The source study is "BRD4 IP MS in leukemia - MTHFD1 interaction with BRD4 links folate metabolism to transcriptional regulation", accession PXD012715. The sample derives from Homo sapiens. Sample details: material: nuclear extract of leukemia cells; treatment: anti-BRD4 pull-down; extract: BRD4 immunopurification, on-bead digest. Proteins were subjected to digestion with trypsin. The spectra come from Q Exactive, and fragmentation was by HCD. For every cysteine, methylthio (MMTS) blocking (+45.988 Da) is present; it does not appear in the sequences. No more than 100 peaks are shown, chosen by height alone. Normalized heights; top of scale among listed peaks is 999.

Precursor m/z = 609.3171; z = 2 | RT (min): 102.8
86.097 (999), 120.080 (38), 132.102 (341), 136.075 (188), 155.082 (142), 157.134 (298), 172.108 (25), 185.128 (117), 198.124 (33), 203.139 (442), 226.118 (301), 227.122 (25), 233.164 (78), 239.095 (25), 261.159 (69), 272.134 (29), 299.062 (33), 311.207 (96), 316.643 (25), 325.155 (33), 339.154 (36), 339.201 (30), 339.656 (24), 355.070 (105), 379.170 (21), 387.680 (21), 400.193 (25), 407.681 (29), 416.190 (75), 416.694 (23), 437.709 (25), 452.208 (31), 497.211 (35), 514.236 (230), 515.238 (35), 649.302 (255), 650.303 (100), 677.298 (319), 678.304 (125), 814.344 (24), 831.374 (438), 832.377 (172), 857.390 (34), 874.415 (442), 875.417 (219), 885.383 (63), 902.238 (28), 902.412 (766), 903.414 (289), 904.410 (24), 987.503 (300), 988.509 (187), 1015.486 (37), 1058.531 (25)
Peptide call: RDQNYPGAIAI
Probability correct: 0.99
Molecular formula: C53H84N16O17 | Theoretical neutral mass: 1216.6200 Da | Precursor mass error: -0.3 ppm | Matched intensity: 87% | Bond coverage: 9 of 10 | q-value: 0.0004 | Organism: Achromobacter lyticus
Fragment assignments: [(132.102, "y1"), (203.139, "y2"), (272.134, "b2"), (400.193, "b3"), (514.236, "b4"), (677.298, "b5"), (339.154, "b5^2"), (387.680, "b6^2"), (831.374, "b7"), (416.190, "b7^2"), (902.412, "b8"), (1015.486, "b9"), (185.128, "y2-H2O"), (497.211, "b4-NH3"), (379.170, "b6-NH3^2"), (814.344, "b7-NH3"), (407.681, "b7-NH3^2"), (885.383, "b8-NH3"), (649.302, "a5"), (874.415, "a8"), (987.503, "a9"), (155.082, "int. PG"), (226.118, "int. PGA"), (339.201, "int. PGAI"), (86.097, "L/I immonium"), (136.075, "Y immonium"), (227.122, "int. PGA isotope"), (339.656, "b5^2 isotope"), (416.694, "b7^2 isotope"), (515.238, "b4 isotope"), (650.303, "a5 isotope"), (678.304, "b5 isotope"), (832.377, "b7 isotope"), (875.417, "a8 isotope"), (903.414, "b8 isotope"), (904.410, "b8 2nd isotope"), (988.509, "a9 isotope")]